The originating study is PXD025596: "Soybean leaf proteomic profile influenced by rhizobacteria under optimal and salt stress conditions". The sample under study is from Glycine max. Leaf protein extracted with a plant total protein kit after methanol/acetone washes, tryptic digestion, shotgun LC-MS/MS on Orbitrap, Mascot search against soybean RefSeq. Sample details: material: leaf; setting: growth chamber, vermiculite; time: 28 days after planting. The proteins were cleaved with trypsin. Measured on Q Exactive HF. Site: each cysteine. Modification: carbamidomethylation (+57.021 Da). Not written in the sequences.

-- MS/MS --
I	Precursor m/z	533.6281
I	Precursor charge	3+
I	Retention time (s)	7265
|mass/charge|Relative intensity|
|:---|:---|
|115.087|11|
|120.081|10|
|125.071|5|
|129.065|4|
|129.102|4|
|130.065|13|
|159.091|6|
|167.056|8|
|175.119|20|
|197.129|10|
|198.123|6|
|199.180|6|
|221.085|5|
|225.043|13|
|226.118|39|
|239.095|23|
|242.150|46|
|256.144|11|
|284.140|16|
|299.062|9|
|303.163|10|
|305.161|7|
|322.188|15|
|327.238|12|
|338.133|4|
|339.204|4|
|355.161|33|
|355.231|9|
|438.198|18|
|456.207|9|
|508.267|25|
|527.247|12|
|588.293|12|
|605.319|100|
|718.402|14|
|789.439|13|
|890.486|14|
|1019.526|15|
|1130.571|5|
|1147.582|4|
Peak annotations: 175.119 [y1], 322.188 [y2], 508.267 [y3], 605.319 [y4], 303.163 [y4^2], 718.402 [y5], 789.439 [y6], 890.486 [y7], 1019.526 [y8], 1147.582 [y9], 129.065 [b2], 242.150 [b3], 355.231 [b4], 305.161 [y2-17], 588.293 [y4-17], 1130.571 [y9-17], 327.238 [a4], 198.123 [int(PQ-28)], 226.118 [int(PQ)], 256.144 [int(PW-28)], 284.140 [int(PW)], 339.204 [int(IPQ)], 355.161 [int(PQE)], 456.207 [int(PQET)], 527.247 [int(PQETA)], 120.081 [imm F], 159.091 [imm W]
Interpretation: AGLIPQETALPWFR
Probability correct: 99%
Other contenders: none in contention
Molecular formula: C76H115N19O19; Monoisotopic mass: 1597.8617 Da; Backbone bonds with an ion: 12 of 13; Precursor neutral mass: 1597.862 Da; Order not shown by the fragments: A1-G2